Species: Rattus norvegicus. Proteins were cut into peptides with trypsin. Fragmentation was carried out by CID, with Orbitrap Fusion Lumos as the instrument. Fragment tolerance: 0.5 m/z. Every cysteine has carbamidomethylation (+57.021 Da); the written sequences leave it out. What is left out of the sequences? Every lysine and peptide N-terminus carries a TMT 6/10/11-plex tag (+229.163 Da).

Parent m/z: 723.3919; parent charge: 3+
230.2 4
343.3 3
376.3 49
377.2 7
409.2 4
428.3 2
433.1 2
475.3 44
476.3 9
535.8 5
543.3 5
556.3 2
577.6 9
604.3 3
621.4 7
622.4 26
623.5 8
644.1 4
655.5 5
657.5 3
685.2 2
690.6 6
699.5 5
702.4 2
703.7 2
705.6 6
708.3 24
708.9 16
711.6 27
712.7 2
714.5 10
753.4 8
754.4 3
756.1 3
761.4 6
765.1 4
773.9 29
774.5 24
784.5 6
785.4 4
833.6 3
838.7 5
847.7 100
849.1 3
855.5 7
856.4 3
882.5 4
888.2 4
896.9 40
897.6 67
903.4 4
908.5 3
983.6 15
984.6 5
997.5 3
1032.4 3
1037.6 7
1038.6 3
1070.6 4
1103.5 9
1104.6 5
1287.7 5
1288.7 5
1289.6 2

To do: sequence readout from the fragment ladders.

In neutral form, the 3+ precursor at m/z 723.3919 has a mass of 2167.154 Da.

Take water plus a proton (19.018) as the start and read the y series from the C-terminus:
y1 376.3: +357.3 = K(+229.16)
y2 475.3: +99.0 = V
y3 622.4: +147.1 = F
y4 753.4: +131.0 = M
y5 882.5: +129.1 = E
y6 997.5: +115.0 = D
From the final y ion to the full peptide (MH+): 1170.7 = a gap of unknown composition

Here is the b series, read from the N-terminus and starting from a proton (1.007):
b? 556.3: +555.3 = possibly Y + Y, after taking off the terminal +229.16
b? 655.5: +99.2 = V
b? 784.5: +129.0 = E
b? 855.5: +71.0 = A
b? 983.6: +128.1 = Q
b? 1070.6: +87.0 = S

b 1070.6 plus y 997.5 differs from the neutral mass plus two protons by 101.1 = T

Combined: <gap 555.3>VEAQSTDEMFVK. These steps give only the mass of each gap.

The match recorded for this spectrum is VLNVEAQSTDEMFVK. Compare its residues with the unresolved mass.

The gap of 555.3 is [TMT6plex]-VLN, calculated 555.358.
Whole peptide: calculated 2167.160 Da, measured 2167.154.

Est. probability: 0.99
Peak assignments: 376.3 y1 | 475.3 y2 | 476.3 y2 isotope | 535.8 b8 2+ | 556.3 b3 | 577.6 b9-H2O 2+ | 604.3 y3-H2O | 622.4 y3 | 623.5 y3 isotope | 655.5 b4 | 657.5 y9 2+ | 708.3 b11 2+ | 753.4 y4 | 754.4 y4 isotope | 773.9 b12 2+ | 784.5 b5 | 785.4 b5 isotope | 847.7 b13 2+ | 855.5 b6 | 856.4 b6 isotope | 882.5 y5 | 896.9 b14 2+ | 983.6 b7 | 984.6 b7 isotope | 997.5 y6 | 1070.6 b8